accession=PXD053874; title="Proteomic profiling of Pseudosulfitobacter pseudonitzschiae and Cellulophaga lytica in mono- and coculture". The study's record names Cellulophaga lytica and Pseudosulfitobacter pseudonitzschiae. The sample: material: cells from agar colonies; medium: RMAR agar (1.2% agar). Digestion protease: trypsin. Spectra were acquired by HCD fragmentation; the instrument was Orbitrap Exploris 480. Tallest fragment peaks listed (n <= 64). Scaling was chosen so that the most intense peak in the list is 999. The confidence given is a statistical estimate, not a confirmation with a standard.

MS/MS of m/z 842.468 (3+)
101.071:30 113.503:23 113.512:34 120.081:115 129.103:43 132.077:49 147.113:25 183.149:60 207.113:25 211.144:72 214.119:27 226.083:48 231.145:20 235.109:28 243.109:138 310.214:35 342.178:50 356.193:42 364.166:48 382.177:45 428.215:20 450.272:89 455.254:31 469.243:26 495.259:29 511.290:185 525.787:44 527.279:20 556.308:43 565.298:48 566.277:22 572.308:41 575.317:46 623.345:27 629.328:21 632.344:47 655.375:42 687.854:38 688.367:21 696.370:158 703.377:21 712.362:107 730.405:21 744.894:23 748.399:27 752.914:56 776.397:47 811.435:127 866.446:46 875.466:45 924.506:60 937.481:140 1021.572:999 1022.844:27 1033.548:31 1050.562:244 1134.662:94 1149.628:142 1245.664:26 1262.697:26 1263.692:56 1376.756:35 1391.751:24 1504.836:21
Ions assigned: 101.07 -> immonium Q | 120.08 -> immonium F | 129.10 -> y1-H2O | 147.11 -> y1 | 183.15 -> int LP-CO | 207.11 -> a2 | 211.14 -> int LP | 214.12 -> int VN | 235.11 -> b2 | 243.11 -> int NQ | 310.21 -> int PLV | 342.18 -> int VNQ | 356.19 -> int NQL | 364.17 -> b3-H2O | 382.18 -> b3 | 428.22 -> int NEAL | 450.27 -> y4 | 469.24 -> b8²⁺ | 495.26 -> b4 | 511.29 -> y9²⁺ | 525.79 -> b9²⁺ | 565.30 -> y5 | 572.31 -> int PLVFD | 575.32 -> b10²⁺ | 623.35 -> b5 | 629.33 -> int PLVFDG | 632.34 -> b11²⁺ | 687.85 -> b12-NH3²⁺ | 696.37 -> b12²⁺ | 712.36 -> y6 | 752.91 -> b13²⁺ | 811.44 -> y7 | 866.45 -> b7 | 924.51 -> y8 | 937.48 -> b8 | 1021.57 -> y9 | 1033.55 -> b9-NH3 | 1050.56 -> b9 | 1134.66 -> y10 | 1149.63 -> b10 | 1245.66 -> b11-H2O | 1262.70 -> y11 | 1263.69 -> b11 | 1376.76 -> y12 | 1391.75 -> b12 | 1504.84 -> b13
Proposed peptide: FSFLKNEALVNQLPLVFDGFVK
Chance of being right: 99%
Close rivals: nothing close
Formula: C122H185N27O31 | Protein match: Putative outer membrane protein (Celly_1932, F0RD54) | Residues: 235-256 | Residues the ladder does not order: F1-S2, N6-E7, G19-V21